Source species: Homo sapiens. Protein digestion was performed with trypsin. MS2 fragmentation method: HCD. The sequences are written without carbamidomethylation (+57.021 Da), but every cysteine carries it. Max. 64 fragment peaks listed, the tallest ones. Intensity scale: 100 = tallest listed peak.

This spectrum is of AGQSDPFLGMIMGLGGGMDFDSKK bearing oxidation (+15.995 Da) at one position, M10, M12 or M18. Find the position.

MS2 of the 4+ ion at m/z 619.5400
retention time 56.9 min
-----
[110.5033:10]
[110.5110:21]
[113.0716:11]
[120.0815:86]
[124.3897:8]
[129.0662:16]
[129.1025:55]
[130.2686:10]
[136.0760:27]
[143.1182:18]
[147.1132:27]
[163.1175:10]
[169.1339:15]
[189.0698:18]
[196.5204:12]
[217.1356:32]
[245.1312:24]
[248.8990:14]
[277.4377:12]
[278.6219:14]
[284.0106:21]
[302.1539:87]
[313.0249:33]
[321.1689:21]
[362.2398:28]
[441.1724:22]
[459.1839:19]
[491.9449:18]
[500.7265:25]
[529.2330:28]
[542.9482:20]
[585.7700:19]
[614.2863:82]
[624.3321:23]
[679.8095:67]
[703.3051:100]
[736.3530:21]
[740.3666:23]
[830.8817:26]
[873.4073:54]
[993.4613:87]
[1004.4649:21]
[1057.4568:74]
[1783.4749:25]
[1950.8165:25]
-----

Compatible with y10(2+) at 529.2330, y12(2+) at 614.2863 and y10 at 1057.4568: M18. Not compatible: M12. The signal assigned to y12(2+) at 614.2863, y13(2+) at 679.8095 and y10 at 1057.4568 is compatible with M18 and not with M10. The modification is placed on M18, which gives AGQSDPFLGMIMGLGGGM(ox)DFDSKK.

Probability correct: 99%
Identified fragments:
immonium F	120.0815
b2	129.0662
y1-H2O	129.1025
y1	147.1132
int GM	189.0698
int MI-CO	217.1356
int MI	245.1312
int LGM	302.1539
y3	362.2398
b5-H2O	441.1724
b5	459.1839
y9(2+)	500.7265
y10(2+)	529.2330
y11(2+)	585.7700
y12(2+)	614.2863
y5	624.3321
y13(2+)	679.8095
b7	703.3051
y14(2+)	736.3530
b9	873.4073
y10-CH4SO	993.4613
b10	1004.4649
y10	1057.4568